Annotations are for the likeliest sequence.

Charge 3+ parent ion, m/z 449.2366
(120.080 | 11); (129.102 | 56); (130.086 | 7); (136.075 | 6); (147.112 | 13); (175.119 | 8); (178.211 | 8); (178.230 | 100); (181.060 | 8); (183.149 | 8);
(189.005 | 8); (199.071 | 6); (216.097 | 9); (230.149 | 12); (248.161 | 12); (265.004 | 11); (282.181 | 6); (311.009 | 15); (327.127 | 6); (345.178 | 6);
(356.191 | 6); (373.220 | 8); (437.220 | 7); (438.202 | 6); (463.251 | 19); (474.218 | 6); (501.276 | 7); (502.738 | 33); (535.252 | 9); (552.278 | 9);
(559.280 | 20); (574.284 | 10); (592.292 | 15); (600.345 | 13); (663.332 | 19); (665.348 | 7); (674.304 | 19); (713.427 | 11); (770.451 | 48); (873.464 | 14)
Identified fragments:
y1: 147.112
y2: 248.161
y4: 463.251
y5: 592.292
y6: 663.332
y8: 873.464
y9²⁺: 501.276
y1-H2O: 129.102
y1-NH3: 130.086
y2-H2O: 230.149
y3-NH3: 345.178
y5-H2O: 574.284
b3-H2O: 327.127
b5-H2O: 552.278
a2: 216.097
int(PLA): 282.181
Best match: ENTKPLAETNTK [firm, 99%]
Mods: none; Calculated monoisotopic mass: 1344.6885 Da; Precursor error: -0.4 ppm; Explained intensity: 36%; Cleavages seen: 7 of 11; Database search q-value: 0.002; Neutral mass: 1344.688 Da; Order not shown by the fragments: E1-T3, P5-L6, T9-N10

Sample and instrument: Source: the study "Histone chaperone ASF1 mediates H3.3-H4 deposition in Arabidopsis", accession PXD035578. Sample source (organism): Arabidopsis thaliana. Experimental condition: strain: Col-0; method: IP-MS, 140 min gradient, Orbitrap. Proteolysis: trypsin. MS2 fragmentation method: HCD.